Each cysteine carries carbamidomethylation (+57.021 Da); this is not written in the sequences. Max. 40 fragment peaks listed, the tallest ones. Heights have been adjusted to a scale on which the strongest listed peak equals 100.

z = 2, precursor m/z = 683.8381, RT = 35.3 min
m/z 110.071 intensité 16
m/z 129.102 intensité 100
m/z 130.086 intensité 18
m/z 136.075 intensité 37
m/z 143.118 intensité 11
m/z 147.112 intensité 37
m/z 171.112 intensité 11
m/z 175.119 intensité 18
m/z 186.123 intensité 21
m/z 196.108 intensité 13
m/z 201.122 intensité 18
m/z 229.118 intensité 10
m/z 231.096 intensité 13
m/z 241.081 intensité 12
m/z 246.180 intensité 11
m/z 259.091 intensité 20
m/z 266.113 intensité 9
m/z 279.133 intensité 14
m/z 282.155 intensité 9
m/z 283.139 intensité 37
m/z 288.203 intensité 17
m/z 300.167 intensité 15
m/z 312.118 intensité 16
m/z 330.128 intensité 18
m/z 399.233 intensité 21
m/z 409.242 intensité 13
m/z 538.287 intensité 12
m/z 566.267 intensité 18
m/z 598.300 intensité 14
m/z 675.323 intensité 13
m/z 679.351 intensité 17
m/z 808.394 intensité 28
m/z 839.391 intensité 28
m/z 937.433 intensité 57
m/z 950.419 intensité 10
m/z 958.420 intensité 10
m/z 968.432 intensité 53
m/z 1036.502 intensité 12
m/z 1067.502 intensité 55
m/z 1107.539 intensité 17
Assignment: NGKVEWDEYVK 0.99
Theoretical neutral mass: 1365.6565 Da | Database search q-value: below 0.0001 | Protein match: Reticulocalbin-3 (LOC116294961, A0A6P8HQ76) | Observed mass: 1365.662 Da | Residues the ladder does not order: N1-G2, W6-D7
Marked peaks: 147.112 -> y1; 246.180 -> y2; 409.242 -> y3; 538.287 -> y4; 839.391 -> y6; 968.432 -> y7; 1067.502 -> y8; 598.300 -> y9^2; 300.167 -> b3; 399.233 -> b4; 958.420 -> b8; 129.102 -> y1-H2O; 130.086 -> y1-NH3; 950.419 -> y7-H2O; 282.155 -> b3-H2O; 283.139 -> b3-NH3; 675.323 -> precursor-NH3^2; 186.123 -> internal-GK; 201.122 -> internal-VE-CO; 229.118 -> internal-VE; 136.075 -> Imm-Y

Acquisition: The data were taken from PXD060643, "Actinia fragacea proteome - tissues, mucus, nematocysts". Sample origin: Actinia fragacea. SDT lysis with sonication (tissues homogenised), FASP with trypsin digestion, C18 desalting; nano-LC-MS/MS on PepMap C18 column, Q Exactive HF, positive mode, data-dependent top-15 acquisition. Experimental condition: material: nematocysts; extract: SDT buffer protein extract, trypsin digest. The proteins had been digested by trypsin. What were the spectra measured on? Q Exactive HF.